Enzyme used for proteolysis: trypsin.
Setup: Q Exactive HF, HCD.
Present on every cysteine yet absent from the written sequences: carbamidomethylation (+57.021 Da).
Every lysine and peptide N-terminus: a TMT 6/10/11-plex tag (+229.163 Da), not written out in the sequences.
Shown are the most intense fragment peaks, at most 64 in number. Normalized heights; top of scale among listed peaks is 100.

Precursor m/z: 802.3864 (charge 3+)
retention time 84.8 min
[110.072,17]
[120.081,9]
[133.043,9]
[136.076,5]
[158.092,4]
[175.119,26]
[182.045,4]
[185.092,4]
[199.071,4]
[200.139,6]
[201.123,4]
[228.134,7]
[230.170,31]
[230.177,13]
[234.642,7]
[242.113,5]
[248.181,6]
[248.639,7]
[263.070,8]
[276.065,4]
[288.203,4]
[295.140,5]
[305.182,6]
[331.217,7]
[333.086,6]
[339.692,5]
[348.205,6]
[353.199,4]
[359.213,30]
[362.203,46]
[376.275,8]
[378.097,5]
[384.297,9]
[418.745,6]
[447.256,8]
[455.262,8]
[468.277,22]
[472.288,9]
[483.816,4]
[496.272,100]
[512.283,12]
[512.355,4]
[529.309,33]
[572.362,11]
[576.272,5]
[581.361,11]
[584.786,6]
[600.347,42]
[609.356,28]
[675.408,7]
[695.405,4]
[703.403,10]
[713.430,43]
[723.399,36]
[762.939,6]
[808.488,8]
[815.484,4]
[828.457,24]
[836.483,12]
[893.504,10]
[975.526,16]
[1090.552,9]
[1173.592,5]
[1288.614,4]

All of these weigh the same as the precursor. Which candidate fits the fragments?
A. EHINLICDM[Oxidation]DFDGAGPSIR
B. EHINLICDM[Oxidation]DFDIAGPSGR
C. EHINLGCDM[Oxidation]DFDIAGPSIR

C, which is EHINLGCDM[Oxidation]DFDIAGPSIR.

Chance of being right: 0.99
Peaks accounted for: [(110.072, "H immonium"), (120.081, "F immonium"), (133.043, "C(cam) immonium"), (158.092, "y1-NH3"), (175.119, "y1"), (185.092, "int(PS)"), (201.123, "int(SI)"), (228.134, "y4-NH3++"), (230.170, "whole tag"), (242.113, "int(GPS)"), (248.639, "b2++"), (263.070, "int(DM[Oxidation])"), (276.065, "int(CD)"), (288.203, "y2"), (305.182, "b3++"), (331.217, "a1"), (333.086, "int(GCD)"), (353.199, "b4-H2O++"), (359.213, "b1"), (362.203, "b4++"), (378.097, "int(DM[Oxidation]D)"), (418.745, "b5++"), (447.256, "b6++"), (455.262, "y4-NH3"), (468.277, "a2"), (472.288, "y4"), (496.272, "b2"), (512.283, "y5-NH3"), (529.309, "y5"), (576.272, "b8-NH3++"), (581.361, "a3"), (584.786, "b8++"), (600.347, "y6"), (609.356, "b3"), (695.405, "a4"), (713.430, "y7"), (723.399, "b4"), (808.488, "a5"), (828.457, "y8"), (836.483, "b5"), (893.504, "b6"), (975.526, "y9"), (1090.552, "y10"), (1173.592, "y11-CH4SO"), (1288.614, "y12-CH4SO")]